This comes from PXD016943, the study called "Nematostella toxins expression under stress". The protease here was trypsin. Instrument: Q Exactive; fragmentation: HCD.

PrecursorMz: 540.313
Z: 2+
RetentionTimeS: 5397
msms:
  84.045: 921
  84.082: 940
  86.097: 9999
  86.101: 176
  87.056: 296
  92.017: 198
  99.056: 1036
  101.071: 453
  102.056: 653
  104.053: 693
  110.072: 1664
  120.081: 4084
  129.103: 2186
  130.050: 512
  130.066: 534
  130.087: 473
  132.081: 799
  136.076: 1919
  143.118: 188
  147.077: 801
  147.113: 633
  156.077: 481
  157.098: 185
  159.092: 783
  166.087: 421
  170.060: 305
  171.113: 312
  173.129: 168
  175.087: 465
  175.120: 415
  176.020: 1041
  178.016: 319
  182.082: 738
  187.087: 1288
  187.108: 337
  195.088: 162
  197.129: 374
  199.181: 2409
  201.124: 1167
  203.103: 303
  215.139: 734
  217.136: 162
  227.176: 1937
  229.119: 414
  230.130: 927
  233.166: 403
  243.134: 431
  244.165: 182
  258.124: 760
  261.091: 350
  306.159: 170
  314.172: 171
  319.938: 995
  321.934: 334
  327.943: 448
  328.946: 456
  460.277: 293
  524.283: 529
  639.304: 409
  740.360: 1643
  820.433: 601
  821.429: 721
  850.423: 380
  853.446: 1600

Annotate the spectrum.
* 175.120 = y1
* 524.283 = y4
* 639.304 = y5
* 740.360 = y6
* 853.446 = y7
* 227.176 = b2
* 199.181 = a2
* 197.129 = IT-H2O internal
* 203.103 = TT internal
* 215.139 = IT internal
* 86.097 = imm L/I
* 120.081 = imm F

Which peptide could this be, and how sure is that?
LLITDTTFR (99%)

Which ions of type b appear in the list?
b2.

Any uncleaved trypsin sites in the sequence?
No site was missed.